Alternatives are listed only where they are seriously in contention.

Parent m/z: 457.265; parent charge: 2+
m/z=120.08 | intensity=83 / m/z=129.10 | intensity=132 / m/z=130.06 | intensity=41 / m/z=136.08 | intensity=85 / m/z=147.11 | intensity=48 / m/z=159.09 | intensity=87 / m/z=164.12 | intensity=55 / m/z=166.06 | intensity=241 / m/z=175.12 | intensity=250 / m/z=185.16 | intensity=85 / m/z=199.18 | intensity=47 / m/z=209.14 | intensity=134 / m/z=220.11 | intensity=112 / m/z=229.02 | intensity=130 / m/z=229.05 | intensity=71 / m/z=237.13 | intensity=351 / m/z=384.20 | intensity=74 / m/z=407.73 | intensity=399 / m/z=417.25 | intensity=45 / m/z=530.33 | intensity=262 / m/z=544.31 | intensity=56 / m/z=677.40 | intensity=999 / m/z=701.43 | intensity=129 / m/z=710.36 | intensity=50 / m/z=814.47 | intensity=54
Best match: VHFLLER (confidence 99%)
Molecular formula: C43H68N12O10 | Share of listed intensity explained: 66% | Bond coverage: 5 of 6 | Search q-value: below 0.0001 | Protein match: Transforming growth factor-beta receptor-associated protein 1 (TGFBRAP1, Q8WUH2) | Protein positions: 653-659 | Species: Homo sapiens | Precursor neutral mass: 912.515 Da | Residues whose order the peaks leave open: L5-E6
Peak assignments:
y1: 175.12
y3: 417.25
y4: 530.33
y5: 677.40
y6: 814.47
y6 2+: 407.73
b2: 237.13
b3: 384.20
a2: 209.14
imm(F): 120.08

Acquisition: Taxonomy: Homo sapiens. Experimental condition: material: frontal cortex; clinical group: Alzheimer's disease. The protease used was trypsin. Acquisition: HCD on Orbitrap Eclipse.